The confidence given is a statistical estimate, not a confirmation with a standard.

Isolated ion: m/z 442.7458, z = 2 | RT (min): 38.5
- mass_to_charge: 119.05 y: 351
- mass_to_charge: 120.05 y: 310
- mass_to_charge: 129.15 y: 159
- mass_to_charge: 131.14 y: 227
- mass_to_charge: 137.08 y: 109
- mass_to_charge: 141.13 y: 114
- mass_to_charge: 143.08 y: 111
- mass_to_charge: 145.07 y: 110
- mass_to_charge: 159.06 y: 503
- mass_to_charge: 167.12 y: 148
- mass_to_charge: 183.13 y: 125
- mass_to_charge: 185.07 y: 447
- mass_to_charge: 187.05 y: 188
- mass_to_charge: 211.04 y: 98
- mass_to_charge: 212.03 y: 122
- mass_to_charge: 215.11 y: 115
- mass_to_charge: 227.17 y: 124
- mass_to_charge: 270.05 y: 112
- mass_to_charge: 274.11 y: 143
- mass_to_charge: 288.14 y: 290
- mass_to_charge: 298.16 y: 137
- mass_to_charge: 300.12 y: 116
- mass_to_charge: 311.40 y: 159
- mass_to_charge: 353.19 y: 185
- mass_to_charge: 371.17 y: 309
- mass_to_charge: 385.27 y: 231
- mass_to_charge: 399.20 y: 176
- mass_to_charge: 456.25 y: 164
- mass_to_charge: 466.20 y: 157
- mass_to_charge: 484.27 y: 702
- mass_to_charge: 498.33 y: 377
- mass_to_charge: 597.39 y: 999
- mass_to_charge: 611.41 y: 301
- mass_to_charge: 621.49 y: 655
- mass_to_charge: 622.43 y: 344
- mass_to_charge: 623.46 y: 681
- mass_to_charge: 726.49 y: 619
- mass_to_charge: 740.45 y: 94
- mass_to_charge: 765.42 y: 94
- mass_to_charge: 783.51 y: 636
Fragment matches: {"y1": 185.07, "y2": 371.17, "y3": 484.27, "y4": 597.39, "y5": 726.49, "y6": 783.51, "b3": 288.14, "y1-18": 167.12, "y2-18": 353.19, "y3-18": 466.20, "y6-18": 765.42, "b2-18": 141.13, "b3-18": 270.05, "a2": 131.14}
Assignment: TGEILWR(+10.01) 99%
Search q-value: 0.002; From protein: ER membrane protein complex subunit 1 (EMC1, Q8N766); Location: 70-76; Order not fixed by the main ion series: none

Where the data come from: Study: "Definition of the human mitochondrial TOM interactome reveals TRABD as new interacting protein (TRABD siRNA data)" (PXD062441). Source species: Homo sapiens. Experimental condition: strain: HEK293 Flp-In T-REx; material: whole cell lysate; medium: SILAC DMEM high glucose with 10% dialyzed FBS; time: 72 h after siRNA transfection; silac mix: TRABD siRNA versus non-targeting siRNA. The protein sample was treated with trypsin for digestion. Instrument: Orbitrap Ascend; fragmentation: HCD. Low-resolution MS/MS; allow 0.5 m/z on fragment masses.